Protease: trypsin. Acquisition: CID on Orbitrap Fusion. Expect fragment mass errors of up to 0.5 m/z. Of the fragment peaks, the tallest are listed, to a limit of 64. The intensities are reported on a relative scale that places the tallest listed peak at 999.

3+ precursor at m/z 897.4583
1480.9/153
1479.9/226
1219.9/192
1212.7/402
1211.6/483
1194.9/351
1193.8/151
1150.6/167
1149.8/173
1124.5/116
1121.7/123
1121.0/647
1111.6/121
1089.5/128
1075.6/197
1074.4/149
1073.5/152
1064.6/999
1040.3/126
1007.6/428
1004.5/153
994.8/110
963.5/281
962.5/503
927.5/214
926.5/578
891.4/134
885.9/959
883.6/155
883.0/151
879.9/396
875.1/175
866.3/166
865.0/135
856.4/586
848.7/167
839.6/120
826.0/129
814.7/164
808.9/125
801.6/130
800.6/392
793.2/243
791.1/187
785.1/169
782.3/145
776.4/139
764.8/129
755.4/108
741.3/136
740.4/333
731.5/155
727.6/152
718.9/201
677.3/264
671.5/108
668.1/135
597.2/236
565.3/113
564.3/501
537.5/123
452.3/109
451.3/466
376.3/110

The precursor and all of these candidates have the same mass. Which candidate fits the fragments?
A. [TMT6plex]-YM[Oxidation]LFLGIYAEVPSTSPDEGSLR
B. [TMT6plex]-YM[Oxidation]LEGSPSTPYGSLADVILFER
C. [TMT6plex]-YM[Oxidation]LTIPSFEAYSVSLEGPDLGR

B, peptide [TMT6plex]-YM[Oxidation]LEGSPSTPYGSLADVILFER.

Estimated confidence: 99%
Matched peaks: 451.3 (y3), 564.3 (y4), 677.3 (y5), 776.4 (y6), 962.5 (y8), 1075.6 (y9), 1479.9 (y13), 740.4 (y13++), 791.1 (y14++), 883.0 (y16++), 1149.8 (y21++), 839.6 (b5), 1211.6 (b9), 764.8 (b12++), 808.9 (b13++), 865.0 (b14++), 1007.6 (b17++), 1121.0 (b19++), 731.5 (y13-H2O++), 1111.6 (b19-H2O++), 926.5 (b6 or y17++), 452.3 (y3 isotope), 565.3 (y4 isotope), 963.5 (y8 isotope), 1212.7 (b9 isotope), 1480.9 (y13 isotope)